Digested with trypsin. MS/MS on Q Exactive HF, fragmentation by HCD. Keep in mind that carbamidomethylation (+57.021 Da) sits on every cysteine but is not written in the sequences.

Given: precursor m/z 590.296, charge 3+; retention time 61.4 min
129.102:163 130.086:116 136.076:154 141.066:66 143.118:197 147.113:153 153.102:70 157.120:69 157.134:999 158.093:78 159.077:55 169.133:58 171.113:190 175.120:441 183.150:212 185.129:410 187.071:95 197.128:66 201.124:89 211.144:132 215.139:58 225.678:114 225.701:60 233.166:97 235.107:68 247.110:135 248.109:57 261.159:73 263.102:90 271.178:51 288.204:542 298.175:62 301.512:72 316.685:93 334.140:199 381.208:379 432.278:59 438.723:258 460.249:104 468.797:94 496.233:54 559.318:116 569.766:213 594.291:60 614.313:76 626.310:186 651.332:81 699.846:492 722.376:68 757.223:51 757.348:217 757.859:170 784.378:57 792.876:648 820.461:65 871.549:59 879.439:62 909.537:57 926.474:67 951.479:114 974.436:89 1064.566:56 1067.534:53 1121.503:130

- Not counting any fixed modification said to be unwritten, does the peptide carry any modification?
  No.

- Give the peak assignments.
  a2+ (157.134) | y1-NH3+ (158.093) | AD-CO internal (159.077) | y1+ (175.120) | b2+ (185.129) | AD internal (187.071) | FL-CO internal (233.166) | DF-CO internal (235.107) | FL internal (261.159) | DF internal (263.102) | y5++ (316.685) | ADF internal (334.140) | y6++ (381.208) | y7++ (438.723) | y8++ (496.233) | y9++ (569.766) | y10++ (626.310) | y11++ (699.846) | y12++ (757.348) | y13++ (792.876) | y8-NH3+ (974.436) | y9-NH3+ (1121.503)

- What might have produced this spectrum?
  ALADFLFDDERAMVR
P(correct): 99%

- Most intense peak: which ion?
  Assignment for m/z 157.134: a2+, i.e. the first 2 residues (AL), charge 1+, minus CO.